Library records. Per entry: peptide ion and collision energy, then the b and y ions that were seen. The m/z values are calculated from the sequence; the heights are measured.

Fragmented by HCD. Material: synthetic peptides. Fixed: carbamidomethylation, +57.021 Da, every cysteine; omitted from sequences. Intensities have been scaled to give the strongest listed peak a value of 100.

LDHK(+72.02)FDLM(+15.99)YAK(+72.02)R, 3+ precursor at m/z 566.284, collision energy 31
x:175.119 intensity:41 label:y1
x:223.640 intensity:4 label:y3++
x:229.118 intensity:6 label:b2
x:305.171 intensity:4 label:y4++
x:366.177 intensity:10 label:b3
x:375.235 intensity:17 label:y2
x:378.689 intensity:9 label:y5++
x:414.698 intensity:11 label:b6++
x:435.231 intensity:10 label:y6++
x:446.272 intensity:45 label:y3
x:471.240 intensity:6 label:b7++
x:544.758 intensity:3 label:b8++
x:609.336 intensity:100 label:y4
x:661.808 intensity:1 label:b10++
x:666.337 intensity:1 label:y9++
x:713.362 intensity:4 label:b5
x:756.371 intensity:18 label:y5
x:761.866 intensity:2 label:b11++
x:792.380 intensity:1 label:y11++
x:828.389 intensity:41 label:b6
x:869.455 intensity:2 label:y6
x:941.473 intensity:17 label:b7
x:984.482 intensity:5 label:y7
x:1088.508 intensity:4 label:b8
x:1131.550 intensity:1 label:y8

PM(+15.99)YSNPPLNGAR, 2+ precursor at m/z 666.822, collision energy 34
x:175.119 intensity:7 label:y1
x:245.095 intensity:45 label:b2
x:246.156 intensity:1 label:y2
x:303.178 intensity:4 label:y3
x:314.182 intensity:1 label:y6++
x:362.709 intensity:10 label:y7++
x:408.159 intensity:9 label:b3
x:417.220 intensity:4 label:y4
x:495.191 intensity:8 label:b4
x:530.305 intensity:2 label:y5
x:609.234 intensity:8 label:b5
x:627.357 intensity:20 label:y6
x:706.286 intensity:1 label:b6
x:724.410 intensity:100 label:y7
x:838.453 intensity:23 label:y8
x:925.485 intensity:33 label:y9
x:1088.548 intensity:51 label:y10
x:1235.584 intensity:3 label:y11

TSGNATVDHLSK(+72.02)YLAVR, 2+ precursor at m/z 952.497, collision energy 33
x:175.119 intensity:33 label:y1
x:189.087 intensity:11 label:b2
x:274.187 intensity:6 label:y2
x:345.224 intensity:14 label:y3
x:360.151 intensity:11 label:b4
x:431.188 intensity:14 label:b5
x:458.309 intensity:14 label:y4
x:532.236 intensity:5 label:b6
x:579.835 intensity:16 label:y9++
x:621.372 intensity:18 label:y5
x:637.349 intensity:7 label:y10++
x:686.883 intensity:6 label:y11++
x:737.407 intensity:14 label:y12++
x:772.925 intensity:10 label:y13++
x:821.488 intensity:12 label:y6
x:829.947 intensity:5 label:y14++
x:858.457 intensity:20 label:y15++
x:883.390 intensity:15 label:b9
x:901.973 intensity:7 label:y16++
x:908.520 intensity:71 label:y7
x:996.474 intensity:8 label:b10
x:1021.604 intensity:58 label:y8
x:1158.663 intensity:77 label:y9
x:1273.690 intensity:100 label:y10
x:1283.623 intensity:5 label:b12
x:1372.758 intensity:43 label:y11
x:1446.686 intensity:4 label:b13
x:1473.806 intensity:37 label:y12
x:1544.843 intensity:9 label:y13
x:1715.907 intensity:4 label:y15

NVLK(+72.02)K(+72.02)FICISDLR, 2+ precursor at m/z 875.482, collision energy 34
x:175.119 intensity:68 label:y1
x:214.119 intensity:88 label:b2
x:288.203 intensity:100 label:y2
x:327.203 intensity:34 label:b3
x:403.230 intensity:7 label:y3
x:490.262 intensity:23 label:y4
x:527.319 intensity:15 label:b4
x:603.346 intensity:16 label:y5
x:727.435 intensity:9 label:b5

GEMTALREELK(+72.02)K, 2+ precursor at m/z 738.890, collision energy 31
x:147.113 intensity:100 label:y1
x:187.071 intensity:37 label:b2
x:318.112 intensity:6 label:b3
x:347.229 intensity:61 label:y2
x:460.313 intensity:9 label:y3
x:490.197 intensity:7 label:b5
x:565.779 intensity:4 label:b10++
x:589.356 intensity:22 label:y4
x:645.858 intensity:32 label:y10++
x:710.379 intensity:3 label:y11++
x:759.382 intensity:10 label:b7
x:874.499 intensity:22 label:y6
x:888.424 intensity:32 label:b8
x:987.583 intensity:16 label:y7
x:1017.467 intensity:23 label:b9
x:1058.620 intensity:28 label:y8
x:1130.551 intensity:40 label:b10
x:1159.668 intensity:4 label:y9
x:1290.709 intensity:4 label:y10
x:1330.667 intensity:65 label:b11

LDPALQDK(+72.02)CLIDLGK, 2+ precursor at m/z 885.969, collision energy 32
x:147.113 intensity:100 label:y1
x:204.134 intensity:67 label:y2
x:229.118 intensity:93 label:b2
x:317.218 intensity:60 label:y3
x:326.171 intensity:72 label:b3
x:397.208 intensity:52 label:b4
x:409.726 intensity:16 label:y7++
x:432.245 intensity:88 label:y4
x:510.292 intensity:56 label:b5
x:545.329 intensity:60 label:y5
x:613.808 intensity:9 label:b10++
x:658.413 intensity:34 label:y6
x:727.863 intensity:13 label:b12++
x:753.378 intensity:11 label:b7
x:771.913 intensity:21 label:y13++
x:953.494 intensity:3 label:b8
x:1018.560 intensity:18 label:y8
x:1113.525 intensity:9 label:b9

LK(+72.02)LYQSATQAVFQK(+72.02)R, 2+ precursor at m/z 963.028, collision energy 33
x:175.119 intensity:24 label:y1
x:314.207 intensity:100 label:b2
x:375.235 intensity:12 label:y2
x:427.292 intensity:45 label:b3
x:503.294 intensity:16 label:y3
x:650.362 intensity:32 label:y4
x:749.430 intensity:18 label:y5
x:820.468 intensity:22 label:y6
x:948.526 intensity:20 label:y7
x:1049.574 intensity:32 label:y8
x:1120.611 intensity:28 label:y9
x:1207.643 intensity:68 label:y10
x:1335.702 intensity:46 label:y11
x:1498.765 intensity:57 label:y12
x:1611.849 intensity:44 label:y13

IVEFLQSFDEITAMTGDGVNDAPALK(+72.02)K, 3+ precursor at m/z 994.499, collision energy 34
x:147.113 intensity:13 label:y1
x:213.160 intensity:39 label:b2
x:342.202 intensity:26 label:b3
x:347.229 intensity:54 label:y2
x:460.313 intensity:17 label:y3
x:489.271 intensity:29 label:b4
x:531.350 intensity:5 label:y4
x:602.355 intensity:13 label:b5
x:628.403 intensity:100 label:y5
x:699.440 intensity:38 label:y6
x:730.413 intensity:16 label:b6
x:814.467 intensity:14 label:y7
x:817.445 intensity:9 label:b7
x:928.510 intensity:42 label:y8
x:964.514 intensity:5 label:b8
x:1027.578 intensity:8 label:y9
x:1079.541 intensity:5 label:b9
x:1084.600 intensity:20 label:y10
x:1199.627 intensity:11 label:y11
x:1208.583 intensity:13 label:b10
x:1256.648 intensity:28 label:y12
x:1357.696 intensity:17 label:y13
x:1559.773 intensity:7 label:y15
x:1660.821 intensity:5 label:y16

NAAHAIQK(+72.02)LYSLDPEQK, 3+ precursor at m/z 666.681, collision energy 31
x:138.089 intensity:1 label:y2++
x:147.113 intensity:24 label:y1
x:186.087 intensity:11 label:b2
x:257.124 intensity:15 label:b3
x:275.171 intensity:15 label:y2
x:394.183 intensity:10 label:b4
x:404.214 intensity:5 label:y3
x:453.743 intensity:83 label:b8++
x:465.220 intensity:24 label:b5
x:501.267 intensity:100 label:y4
x:578.305 intensity:18 label:b6
x:591.817 intensity:1 label:b10++
x:616.294 intensity:16 label:y5
x:635.333 intensity:10 label:b11++
x:706.363 intensity:47 label:b7
x:729.378 intensity:18 label:y6
x:816.410 intensity:47 label:y7
x:862.436 intensity:2 label:b15++
x:906.479 intensity:47 label:b8
x:979.473 intensity:54 label:y8
x:1019.563 intensity:20 label:b9
x:1292.673 intensity:1 label:y10

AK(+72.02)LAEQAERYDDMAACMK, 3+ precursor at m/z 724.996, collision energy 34
x:147.113 intensity:18 label:y1
x:272.160 intensity:100 label:b2
x:278.153 intensity:30 label:y2
x:290.633 intensity:3 label:y5++
x:385.245 intensity:25 label:b3
x:456.282 intensity:3 label:b4

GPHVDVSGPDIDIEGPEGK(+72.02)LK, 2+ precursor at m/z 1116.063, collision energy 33
x:147.113 intensity:12 label:y1
x:260.197 intensity:11 label:y2
x:292.140 intensity:100 label:b3
x:391.209 intensity:56 label:b4
x:460.313 intensity:16 label:y3
x:506.236 intensity:69 label:b5
x:517.334 intensity:31 label:y4
x:605.304 intensity:51 label:b6
x:646.377 intensity:5 label:y5
x:692.336 intensity:24 label:b7
x:743.430 intensity:33 label:y6
x:749.358 intensity:23 label:b8
x:800.451 intensity:85 label:y7
x:929.494 intensity:33 label:y8
x:961.437 intensity:17 label:b10
x:1039.026 intensity:20 label:y19++
x:1042.578 intensity:26 label:y9
x:1074.521 intensity:13 label:b11
x:1157.605 intensity:24 label:y10
x:1189.548 intensity:20 label:b12
x:1270.689 intensity:21 label:y11
x:1302.632 intensity:9 label:b13
x:1431.675 intensity:12 label:b14
x:1482.769 intensity:21 label:y13
x:1539.790 intensity:35 label:y14
x:1626.822 intensity:48 label:y15
x:1725.891 intensity:18 label:y16
x:1840.917 intensity:26 label:y17
x:1939.986 intensity:7 label:y18

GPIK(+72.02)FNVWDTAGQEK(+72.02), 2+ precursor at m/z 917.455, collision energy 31
x:155.081 intensity:100 label:b2
x:219.134 intensity:11 label:y1
x:268.166 intensity:27 label:b3
x:348.177 intensity:17 label:y2
x:468.282 intensity:28 label:b4
x:476.235 intensity:6 label:y3
x:533.257 intensity:28 label:y4
x:565.287 intensity:2 label:b9++
x:604.294 intensity:8 label:y5
x:651.330 intensity:6 label:b11++
x:705.341 intensity:28 label:y6
x:820.368 intensity:31 label:y7
x:828.461 intensity:8 label:b7
x:840.417 intensity:18 label:y13++
x:1006.448 intensity:43 label:y8
x:1014.541 intensity:3 label:b8
x:1105.516 intensity:6 label:y9
x:1219.559 intensity:34 label:y10
x:1366.627 intensity:42 label:y11
x:1566.743 intensity:12 label:y12

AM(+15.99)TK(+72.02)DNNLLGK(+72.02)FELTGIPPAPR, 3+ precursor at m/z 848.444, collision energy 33
x:175.119 intensity:24 label:y1
x:219.080 intensity:4 label:b2
x:220.634 intensity:3 label:y4++
x:269.161 intensity:15 label:y5++
x:272.172 intensity:16 label:y2
x:320.127 intensity:2 label:b3
x:343.209 intensity:2 label:y3
x:440.262 intensity:15 label:y4
x:520.244 intensity:3 label:b4
x:537.314 intensity:100 label:y5
x:635.271 intensity:2 label:b5
x:650.398 intensity:6 label:y6
x:673.835 intensity:2 label:b11++
x:707.420 intensity:32 label:y7
x:749.313 intensity:2 label:b6
x:808.468 intensity:25 label:y8
x:863.356 intensity:5 label:b7
x:921.552 intensity:16 label:y9
x:976.440 intensity:12 label:b8
x:1050.594 intensity:10 label:y10
x:1089.525 intensity:5 label:b9
x:1146.546 intensity:5 label:b10
x:1197.663 intensity:11 label:y11
x:1346.662 intensity:4 label:b11
x:1454.800 intensity:7 label:y13
x:1567.884 intensity:2 label:y14

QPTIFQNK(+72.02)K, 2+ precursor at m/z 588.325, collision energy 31
x:147.113 intensity:22 label:y1
x:226.119 intensity:11 label:b2
x:327.166 intensity:6 label:b3
x:347.229 intensity:24 label:y2
x:368.703 intensity:5 label:y5++
x:440.250 intensity:2 label:b4
x:461.272 intensity:38 label:y3
x:524.295 intensity:4 label:y8++
x:587.319 intensity:6 label:b5
x:589.330 intensity:36 label:y4
x:736.399 intensity:100 label:y5
x:849.483 intensity:8 label:y6
x:950.531 intensity:31 label:y7
x:1029.536 intensity:2 label:b8
x:1047.583 intensity:1 label:y8